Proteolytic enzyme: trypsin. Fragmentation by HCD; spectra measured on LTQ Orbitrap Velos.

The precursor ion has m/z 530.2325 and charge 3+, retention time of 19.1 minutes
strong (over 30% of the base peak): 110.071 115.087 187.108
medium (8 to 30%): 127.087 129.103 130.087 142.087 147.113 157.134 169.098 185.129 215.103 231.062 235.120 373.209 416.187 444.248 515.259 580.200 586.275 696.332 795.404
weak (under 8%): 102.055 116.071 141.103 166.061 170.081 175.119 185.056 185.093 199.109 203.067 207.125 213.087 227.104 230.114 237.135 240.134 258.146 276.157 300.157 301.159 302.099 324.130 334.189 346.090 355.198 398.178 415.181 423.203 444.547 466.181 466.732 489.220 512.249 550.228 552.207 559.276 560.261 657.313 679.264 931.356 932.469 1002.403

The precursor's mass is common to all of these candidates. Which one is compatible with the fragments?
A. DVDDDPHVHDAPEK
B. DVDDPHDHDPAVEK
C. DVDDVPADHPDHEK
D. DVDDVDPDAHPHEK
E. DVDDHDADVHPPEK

A: DVDDDPHVHDAPEK.

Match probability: 0.99
Annotated peaks: Imm-E = 102.055, Imm-H = 110.071, y1-H2O = 129.103, y1-NH3 = 130.087, int(AP-CO) = 141.103, y1 = 147.113, int(AP) = 169.098, int(DP-CO) = 185.093, y3(2+) = 187.108, int(PE-CO) = 199.109, int(DD-CO) = 203.067, int(PH-CO) = 207.125, int(DP) = 213.087, b2 = 215.103, int(PE) = 227.104, int(DD) = 231.062, int(PH) = 235.120, int(HV) = 237.135, y2-H2O = 258.146, y2 = 276.157, int(HDA) = 324.130, int(PHV) = 334.189, int(DDD) = 346.090, y3-H2O = 355.198, y3 = 373.209, int(VHDA) = 423.203, y4 = 444.248, y8(2+) = 466.732, int(HVHD) = 489.220, y9(2+) = 515.259, y5 = 559.276, int(PHVHD) = 586.275, int(PHVHDA) = 657.313, y6 = 696.332, y7 = 795.404, y8 = 932.469